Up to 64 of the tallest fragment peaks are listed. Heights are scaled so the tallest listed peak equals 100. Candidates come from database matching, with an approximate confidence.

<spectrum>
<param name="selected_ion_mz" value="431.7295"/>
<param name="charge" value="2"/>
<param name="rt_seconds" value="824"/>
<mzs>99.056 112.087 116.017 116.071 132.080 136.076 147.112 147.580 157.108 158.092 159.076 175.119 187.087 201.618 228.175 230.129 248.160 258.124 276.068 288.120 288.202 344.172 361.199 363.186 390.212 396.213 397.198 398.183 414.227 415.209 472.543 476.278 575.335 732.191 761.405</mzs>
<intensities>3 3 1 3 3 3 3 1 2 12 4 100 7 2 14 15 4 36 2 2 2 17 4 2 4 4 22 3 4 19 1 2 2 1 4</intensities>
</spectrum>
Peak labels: 147.11 y(1) +K, 248.16 y(2) +T, 363.19 y(3) +D, 476.28 y(4) +I, 575.34 y(5) +V, 761.41 y(7) +GE, 159.08 b(2) +TG, 288.12 b(3) +E, 230.13 y(4)-NH3²⁺
Proposed peptides: {"TGEVIDTK": 0.90}
Formula: C36H63N9O15
Theoretical neutral mass: 861.4444 Da
Share of listed intensity explained: 12%
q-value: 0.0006
Neutral mass: 861.444 Da
Order taken from the database: none

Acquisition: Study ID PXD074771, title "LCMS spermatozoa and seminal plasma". Species sampled: Equus caballus. Sample conditions: material: seminal plasma. Digestion enzyme: trypsin. The spectra come from Q Exactive HF, and fragmentation was by HCD.